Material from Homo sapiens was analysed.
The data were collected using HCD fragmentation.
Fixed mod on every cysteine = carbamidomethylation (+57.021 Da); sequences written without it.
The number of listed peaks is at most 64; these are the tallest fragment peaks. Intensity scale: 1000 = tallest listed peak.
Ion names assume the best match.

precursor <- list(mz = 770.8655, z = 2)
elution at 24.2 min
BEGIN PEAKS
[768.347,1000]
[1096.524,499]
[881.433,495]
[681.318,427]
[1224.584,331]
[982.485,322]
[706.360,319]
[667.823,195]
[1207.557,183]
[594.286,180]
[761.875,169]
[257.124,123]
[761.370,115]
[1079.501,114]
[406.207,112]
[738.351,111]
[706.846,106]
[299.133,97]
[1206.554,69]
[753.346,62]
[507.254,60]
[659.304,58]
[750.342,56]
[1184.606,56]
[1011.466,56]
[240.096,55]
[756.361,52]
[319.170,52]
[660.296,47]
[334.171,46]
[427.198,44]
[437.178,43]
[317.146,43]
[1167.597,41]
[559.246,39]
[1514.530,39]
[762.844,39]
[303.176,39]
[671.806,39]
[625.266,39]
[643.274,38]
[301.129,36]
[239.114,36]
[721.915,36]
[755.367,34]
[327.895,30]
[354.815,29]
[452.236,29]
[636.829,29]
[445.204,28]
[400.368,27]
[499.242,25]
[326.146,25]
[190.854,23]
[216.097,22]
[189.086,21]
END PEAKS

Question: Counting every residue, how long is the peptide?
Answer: Residue count: 15.

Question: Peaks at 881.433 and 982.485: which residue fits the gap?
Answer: Taking the difference yields 101.052, in agreement with threonine (T), residue mass 101.048.

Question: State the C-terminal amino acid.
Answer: Arginine, R.

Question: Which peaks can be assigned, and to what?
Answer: 319.170 is y_3 +SGR; 406.207 is y_4 +S; 507.254 is y_5 +T; 594.286 is y_6 +S; 681.318 is y_7 +S; 768.347 is y_8 +S; 881.433 is y_9 +L; 982.485 is y_10 +T; 1096.524 is y_11 +N; 1224.584 is y_12 +Q; 189.086 is b_2 +ST; 317.146 is b_3 +Q; 445.204 is b_4 +Q; 559.246 is b_5 +N; 660.296 is b_6 +T; 750.342 is y_8-18; 1079.501 is y_11-17; 1207.557 is y_12-17; 667.823 is y_13-18^2; 299.133 is b_3-18; 427.198 is b_4-18; 643.274 is b_6-17; 755.367 is b_7-18; 756.361 is b_7-17; 216.097 is int NT; 257.124 is int QQ

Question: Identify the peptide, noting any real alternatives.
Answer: STQQNTLSSSTSSGR (99%)

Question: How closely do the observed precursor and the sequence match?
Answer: Since the calculated m/z is 770.8635, the error works out to +2.6 ppm.

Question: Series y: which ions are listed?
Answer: y3, y4, y5, y6, y7, y8, y9, y10, y11 and y12.

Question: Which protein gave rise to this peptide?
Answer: Ubiquitin-associated protein 2-like (UBAP2L, Q14157), residues 698 to 712.

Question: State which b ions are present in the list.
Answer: b2, b3, b4, b5 and b6.